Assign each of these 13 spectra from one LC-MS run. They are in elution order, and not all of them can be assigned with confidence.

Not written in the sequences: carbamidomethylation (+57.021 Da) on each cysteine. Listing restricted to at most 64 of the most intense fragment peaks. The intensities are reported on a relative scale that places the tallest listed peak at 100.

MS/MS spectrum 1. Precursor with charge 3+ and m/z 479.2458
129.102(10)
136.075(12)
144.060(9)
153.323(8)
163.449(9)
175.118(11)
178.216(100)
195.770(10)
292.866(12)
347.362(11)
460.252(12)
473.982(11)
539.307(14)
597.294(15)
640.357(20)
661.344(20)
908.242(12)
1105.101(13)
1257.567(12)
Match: K(gg)MGDHLTNLHR
Reliability: probable
Elemental formula: C59H98N22O18S | Monoisotopic mass: 1434.7150 Da | Bond coverage: 4 of 10 | Organism: Homo sapiens | Neutral mass: 1434.716 Da
Labelled peaks: 640.357 y5, 597.294 y10^2, 539.307 y4, 175.118 y1

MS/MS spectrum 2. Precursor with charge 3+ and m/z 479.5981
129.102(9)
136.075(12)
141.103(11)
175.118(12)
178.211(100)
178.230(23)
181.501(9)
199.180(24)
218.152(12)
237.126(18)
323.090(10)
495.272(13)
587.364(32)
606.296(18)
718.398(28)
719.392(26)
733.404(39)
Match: HVPSGQIMAVK(gg)R
Reliability: probable
Elemental formula: C61H105N21O17S | Monoisotopic mass: 1435.7718 Da | Bond coverage: 4 of 11 | Organism: Homo sapiens | Neutral mass: 1435.772 Da
Labelled peaks: 587.364 y4, 718.398 y5, 719.392 b7, 606.296 b6, 175.118 y1

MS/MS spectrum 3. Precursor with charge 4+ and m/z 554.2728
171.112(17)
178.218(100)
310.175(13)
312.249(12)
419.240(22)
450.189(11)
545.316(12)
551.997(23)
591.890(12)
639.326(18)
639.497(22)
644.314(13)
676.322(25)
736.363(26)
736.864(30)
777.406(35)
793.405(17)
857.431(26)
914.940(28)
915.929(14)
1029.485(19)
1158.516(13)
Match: GLNTDELGQKEEAK(gg)NYYK
Reliability: uncertain
Close rivals: GLNTDELGQK(gg)EEAKNYYK, outside chance
The fragments leave the site open.
Organism: Homo sapiens | Neutral mass: 2213.062 Da
Labelled peaks, assuming the first: 736.864 y11^2 iso1, 914.940 y14^2, 857.431 y13^2, 736.363 y11^2, 1029.485 y7, 171.112 b2, 310.175 y2

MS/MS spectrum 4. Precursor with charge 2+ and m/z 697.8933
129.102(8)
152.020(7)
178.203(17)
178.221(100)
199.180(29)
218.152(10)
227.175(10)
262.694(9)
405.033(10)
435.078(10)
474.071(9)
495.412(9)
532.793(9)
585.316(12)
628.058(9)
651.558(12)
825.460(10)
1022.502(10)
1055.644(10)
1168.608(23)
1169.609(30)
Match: LISQQK(gg)AFFAK
Reliability: probable
Elemental formula: C65H103N17O17 | Monoisotopic mass: 1393.7718 Da | Bond coverage: 3 of 10 | Organism: Homo sapiens | Neutral mass: 1393.772 Da
Labelled peaks: 1169.609 y9 iso1, 199.180 a2, 1168.608 y9, 227.175 b2, 825.460 y6, 218.152 y2, 129.102 y1-H2O

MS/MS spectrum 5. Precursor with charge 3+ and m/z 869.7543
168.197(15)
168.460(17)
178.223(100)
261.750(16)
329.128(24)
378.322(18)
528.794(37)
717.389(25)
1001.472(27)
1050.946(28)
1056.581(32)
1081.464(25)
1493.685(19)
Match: QTQTALENEVYCNPK(gg)QSVIDR
Reliability: uncertain
Neutral mass: 2606.241 Da
Labelled peaks: 528.794 y8^2, 1056.581 y8, 1001.472 b16-NH3^2, 717.389 y6

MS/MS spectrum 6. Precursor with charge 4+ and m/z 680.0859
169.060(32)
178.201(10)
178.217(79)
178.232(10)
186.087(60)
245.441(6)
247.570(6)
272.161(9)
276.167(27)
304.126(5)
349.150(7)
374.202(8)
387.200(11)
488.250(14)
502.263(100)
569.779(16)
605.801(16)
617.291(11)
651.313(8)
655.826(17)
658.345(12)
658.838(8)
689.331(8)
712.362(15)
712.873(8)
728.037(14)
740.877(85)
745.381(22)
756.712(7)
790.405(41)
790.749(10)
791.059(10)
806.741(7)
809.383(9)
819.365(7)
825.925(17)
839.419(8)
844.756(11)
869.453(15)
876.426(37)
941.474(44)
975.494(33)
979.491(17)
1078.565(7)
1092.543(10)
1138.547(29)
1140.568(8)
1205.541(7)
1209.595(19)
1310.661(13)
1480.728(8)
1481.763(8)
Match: GQYTSGK(gg)GSSAVGLTAYVMKDPETR
Reliability: secure
Elemental formula: C115H185N33O41S | Monoisotopic mass: 2716.3126 Da | Bond coverage: 18 of 24 | Organism: Homo sapiens | Neutral mass: 2716.314 Da
Labelled peaks: 502.263 y4, 740.877 y13^2, 186.087 b2, 941.474 y18^2, 790.405 y14^2, 876.426 y7, 975.494 y8, 169.060 b2-NH3, 1138.547 y9, 276.167 y2, 745.381 y6, 1209.595 y10, 655.826 y11^2, 825.925 y15^2, 569.779 y9^2, 869.453 y16^2, 712.362 y12^2, 488.250 y8^2, 1310.661 y11, 844.756 y23^3, 387.200 y3-H2O, 617.291 y5, 272.161 int(GLT), 1480.728 y13, 819.365 b7-NH3, 349.150 b3, 756.712 y21^3

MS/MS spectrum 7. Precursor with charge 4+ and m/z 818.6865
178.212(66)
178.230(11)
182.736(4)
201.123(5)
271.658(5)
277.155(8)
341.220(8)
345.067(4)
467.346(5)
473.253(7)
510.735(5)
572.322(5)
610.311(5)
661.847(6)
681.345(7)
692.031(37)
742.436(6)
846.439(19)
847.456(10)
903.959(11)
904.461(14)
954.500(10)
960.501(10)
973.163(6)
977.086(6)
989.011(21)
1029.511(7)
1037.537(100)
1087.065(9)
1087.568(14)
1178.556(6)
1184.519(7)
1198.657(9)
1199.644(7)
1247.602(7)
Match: VTQQGLK(gg)MVVPGLDGAQIPRDPSQQELPR
Reliability: probable
Elemental formula: C140H235N43O45S | Monoisotopic mass: 3270.7143 Da | Bond coverage: 9 of 28 | Organism: Homo sapiens | Neutral mass: 3270.717 Da
Labelled peaks: 1037.537 y19^2, 692.031 y19^3, 989.011 y18^2, 846.439 y15^2, 904.461 y16^2 iso1, 1087.568 y20^2 iso1, 903.959 y16^2, 960.501 y17^2, 954.500 y8, 1198.657 b10, 1087.065 y20^2, 473.253 int(K(gg)MV), 661.847 y11^2, 572.322 int(K(gg)MVV), 201.123 b2

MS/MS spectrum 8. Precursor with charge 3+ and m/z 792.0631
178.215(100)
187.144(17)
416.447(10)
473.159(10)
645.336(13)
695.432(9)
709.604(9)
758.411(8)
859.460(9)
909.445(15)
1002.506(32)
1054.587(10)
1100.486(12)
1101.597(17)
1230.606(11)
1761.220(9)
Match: GTLDAVLTDEEEK(gg)TLQQVDR
Reliability: probable
Elemental formula: C98H164N28O40 | Monoisotopic mass: 2373.1660 Da | Bond coverage: 5 of 19 | Organism: Homo sapiens | Neutral mass: 2373.167 Da
Labelled peaks: 1101.597 y8, 909.445 y14^2, 645.336 y5, 859.460 y7, 758.411 y6

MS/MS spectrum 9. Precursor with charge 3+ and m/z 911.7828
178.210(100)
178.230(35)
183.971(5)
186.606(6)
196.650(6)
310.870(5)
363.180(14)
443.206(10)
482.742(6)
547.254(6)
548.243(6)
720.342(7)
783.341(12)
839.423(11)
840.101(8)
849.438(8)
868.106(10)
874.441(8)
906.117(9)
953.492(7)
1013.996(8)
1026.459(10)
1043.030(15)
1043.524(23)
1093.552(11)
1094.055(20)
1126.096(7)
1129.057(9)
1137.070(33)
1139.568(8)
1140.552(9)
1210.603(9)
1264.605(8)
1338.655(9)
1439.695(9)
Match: MSK(gg)STGNFLTLTQAIDKFSADGMR
Reliability: probable
Elemental formula: C116H189N33O39S2 | Monoisotopic mass: 2732.3262 Da | Bond coverage: 11 of 23 | Organism: Homo sapiens | Neutral mass: 2732.327 Da
Labelled peaks: 1137.070 y21^2, 1043.524 y19^2 iso1, 1094.055 y20^2 iso1, 1043.030 y19^2, 363.180 y3, 783.341 y7, 1093.552 y20^2, 1026.459 y9, 868.106 y23^3, 443.206 b3-H2O, 906.117 precursor-NH3^3, 1439.695 y13, 1210.603 y11, 1338.655 y12, 1139.568 y10, 720.342 y13^2, 548.243 b4

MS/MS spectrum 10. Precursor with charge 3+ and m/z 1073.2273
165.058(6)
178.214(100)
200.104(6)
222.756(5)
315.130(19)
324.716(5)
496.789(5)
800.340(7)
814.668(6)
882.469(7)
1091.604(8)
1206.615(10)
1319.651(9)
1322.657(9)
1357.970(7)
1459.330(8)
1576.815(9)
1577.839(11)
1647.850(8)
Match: AQDIEAGDGTTSVVIIAGSLLDSCTK(gg)LLQK
Reliability: uncertain
Neutral mass: 3216.660 Da
Labelled peaks: 315.130 b3, 1206.615 y9, 1576.815 y13, 1647.850 y14, 1091.604 y8, 800.340 b8, 200.104 b2

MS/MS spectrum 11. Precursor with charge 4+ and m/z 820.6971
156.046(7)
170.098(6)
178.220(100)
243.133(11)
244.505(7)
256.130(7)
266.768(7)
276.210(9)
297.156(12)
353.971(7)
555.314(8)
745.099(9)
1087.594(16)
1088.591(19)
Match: LEVAAAPGTPAQPVAMSLSADK(gg)FQVLLAELK
Reliability: uncertain
Close rivals: LEVAAAPGTPAQPVAMSLSADKFQVLLAELK(gg), outside chance
The fragments leave the site open.
Neutral mass: 3278.759 Da
Labelled peaks, assuming the first: 1088.591 b12-H2O, 1087.594 y19^2, 297.156 int(PAQ), 243.133 b2, 555.314 b6, 256.130 int(PGT)

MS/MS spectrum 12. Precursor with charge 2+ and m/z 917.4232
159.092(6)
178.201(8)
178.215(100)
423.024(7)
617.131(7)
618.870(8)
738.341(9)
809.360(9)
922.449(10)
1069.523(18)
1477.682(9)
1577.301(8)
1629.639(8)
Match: (ac)-MDFSK(gg)FLADDFDVK
Reliability: probable
Elemental formula: C83H120N18O27S | Monoisotopic mass: 1832.8291 Da | Bond coverage: 4 of 13 | Organism: Homo sapiens | Neutral mass: 1832.832 Da
Labelled peaks: 1069.523 y9, 922.449 y8, 738.341 y6, 809.360 y7

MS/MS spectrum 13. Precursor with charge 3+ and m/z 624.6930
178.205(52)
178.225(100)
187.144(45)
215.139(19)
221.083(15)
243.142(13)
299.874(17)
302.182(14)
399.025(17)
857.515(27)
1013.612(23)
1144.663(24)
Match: TLATDILMGVLK(gg)EVVR
Reliability: probable
Elemental formula: C82H146N22O25S | Monoisotopic mass: 1871.0550 Da | Bond coverage: 4 of 15 | Organism: Homo sapiens | Neutral mass: 1871.057 Da
Labelled peaks: 187.144 a2, 857.515 y6, 1144.663 y9, 1013.612 y8, 215.139 b2, 243.142 y4-NH3^2

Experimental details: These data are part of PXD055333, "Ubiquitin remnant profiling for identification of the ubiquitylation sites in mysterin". Species sampled: Homo sapiens. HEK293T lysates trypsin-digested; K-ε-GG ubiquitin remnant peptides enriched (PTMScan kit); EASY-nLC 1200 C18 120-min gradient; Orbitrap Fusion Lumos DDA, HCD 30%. The sample: strain: HEK293T; material: cells; genotype: mysterin RING finger mutant (H4014N) overexpression; extract: K-ε-GG ubiquitin remnant peptide enrichment. Cleavage enzyme: trypsin. Instrument: Orbitrap Fusion Lumos (fragmentation by HCD).